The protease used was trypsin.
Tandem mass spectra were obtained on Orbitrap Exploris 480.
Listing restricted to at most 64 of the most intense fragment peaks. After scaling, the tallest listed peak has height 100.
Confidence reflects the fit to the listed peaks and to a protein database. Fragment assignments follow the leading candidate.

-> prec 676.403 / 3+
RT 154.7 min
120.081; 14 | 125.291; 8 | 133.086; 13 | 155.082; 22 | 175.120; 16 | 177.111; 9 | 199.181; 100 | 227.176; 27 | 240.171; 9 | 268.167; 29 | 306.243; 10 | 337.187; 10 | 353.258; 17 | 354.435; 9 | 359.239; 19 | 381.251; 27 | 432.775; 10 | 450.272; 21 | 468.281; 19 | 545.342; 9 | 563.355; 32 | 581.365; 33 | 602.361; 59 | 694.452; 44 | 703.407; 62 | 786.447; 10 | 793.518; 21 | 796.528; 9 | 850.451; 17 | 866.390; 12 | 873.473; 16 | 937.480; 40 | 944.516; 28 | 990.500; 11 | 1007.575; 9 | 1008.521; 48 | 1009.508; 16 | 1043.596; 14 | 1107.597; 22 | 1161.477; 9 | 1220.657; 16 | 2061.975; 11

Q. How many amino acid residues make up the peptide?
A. 20 amino acid residues.

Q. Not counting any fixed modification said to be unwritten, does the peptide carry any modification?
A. Yes, report oxidation on M13.

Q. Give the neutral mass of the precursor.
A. By the relation M = (m/z − 1.00728) × 3, M is 2026.187 Da.

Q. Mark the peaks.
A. {"y1": 175.120, "y3": 359.239, "y5": 545.342, "y6": 602.361, "y7": 703.407, "y8": 850.451, "y9": 937.480, "y10": 1008.521, "y11": 1107.597, "y12": 1220.657, "b2": 227.176, "b4": 381.251, "b7": 694.452, "y8-CH4SO": 786.447, "y10-CH4SO": 944.516, "y10-H2O": 990.500, "a2": 199.181, "a4": 353.258, "int PG": 155.082, "int IPG": 268.167, "int PGLLS": 468.281, "int PGLLSI": 581.365}

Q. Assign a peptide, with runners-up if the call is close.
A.
#1 LIPGLLSILVASM(ox)TGSVLAR 0.90
#2 LIPGLSLILVASM(ox)TGSVLAR 0.05

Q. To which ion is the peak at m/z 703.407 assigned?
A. Ion: y7. m/z: 703.407. Corresponds to the last 7 residues (TGSVLAR), charge 1+.

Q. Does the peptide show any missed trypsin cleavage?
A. No site was missed.

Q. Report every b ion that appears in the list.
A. b2, b4 and b7.